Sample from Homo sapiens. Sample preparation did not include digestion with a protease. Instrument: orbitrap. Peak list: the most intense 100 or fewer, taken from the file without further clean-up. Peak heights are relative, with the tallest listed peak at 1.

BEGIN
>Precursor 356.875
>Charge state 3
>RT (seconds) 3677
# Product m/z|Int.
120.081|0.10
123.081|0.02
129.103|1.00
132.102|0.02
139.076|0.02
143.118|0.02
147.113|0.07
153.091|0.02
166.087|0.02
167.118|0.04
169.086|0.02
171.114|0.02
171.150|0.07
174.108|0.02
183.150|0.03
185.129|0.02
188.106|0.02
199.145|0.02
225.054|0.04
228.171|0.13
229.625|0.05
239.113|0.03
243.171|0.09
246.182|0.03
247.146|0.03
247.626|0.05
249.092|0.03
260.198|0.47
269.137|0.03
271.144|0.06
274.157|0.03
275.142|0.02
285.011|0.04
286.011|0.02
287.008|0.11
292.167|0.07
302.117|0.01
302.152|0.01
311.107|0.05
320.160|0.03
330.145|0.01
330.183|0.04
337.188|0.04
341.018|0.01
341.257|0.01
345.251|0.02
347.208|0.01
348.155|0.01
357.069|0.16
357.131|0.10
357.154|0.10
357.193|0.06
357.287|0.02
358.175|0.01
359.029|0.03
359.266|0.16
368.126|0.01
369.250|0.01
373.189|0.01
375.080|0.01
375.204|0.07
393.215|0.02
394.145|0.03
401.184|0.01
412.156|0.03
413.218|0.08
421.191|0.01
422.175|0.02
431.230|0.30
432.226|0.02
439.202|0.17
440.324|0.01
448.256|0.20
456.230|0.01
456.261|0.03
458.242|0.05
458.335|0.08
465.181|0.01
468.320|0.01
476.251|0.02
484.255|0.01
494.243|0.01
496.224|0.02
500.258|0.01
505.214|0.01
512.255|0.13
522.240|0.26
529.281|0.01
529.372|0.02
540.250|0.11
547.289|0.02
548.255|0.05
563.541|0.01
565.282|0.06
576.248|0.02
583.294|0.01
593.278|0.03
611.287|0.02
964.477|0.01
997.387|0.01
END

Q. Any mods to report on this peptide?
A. Yes; oxidation on M3.

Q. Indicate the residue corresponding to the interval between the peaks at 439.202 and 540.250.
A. Here the gap is 101.048, a match for threonine (T) with its residue mass of 101.048.

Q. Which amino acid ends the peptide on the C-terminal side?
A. Leucine or isoleucine, i.e. L/I.

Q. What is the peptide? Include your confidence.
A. KYM[Oxidation]TAVVKL
Match probability: 99%

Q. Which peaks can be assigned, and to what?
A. y2 260.198, b4-H2O 522.240, b3 439.202, y3 359.266, a4 512.255, b4 540.250, y2-NH3 243.171, y4 458.335, b3-CH4SO 375.204, b2 292.167, YM[Oxidation]T-H2O internal 394.145, b5-H2O 593.278, b2-H2O 274.157, YM[Oxidation]T internal 412.156, b3-NH3 422.175, y5 529.372, y1 132.102, b5 611.287, b2-NH3 275.142, b5-CH4SO 547.289, b4-CH4SO 476.251, y4-H2O 440.324, b3-H2O 421.191, y3-H2O 341.257, a5 583.294

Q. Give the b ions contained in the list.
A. b2, b3, b4 and b5.

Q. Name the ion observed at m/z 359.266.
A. m/z 359.266, ion y3, the last 3 residues (VKL), charge 1+.

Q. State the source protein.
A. Cytochrome b-245 light chain (CYBA, P13498), residues 71 to 79.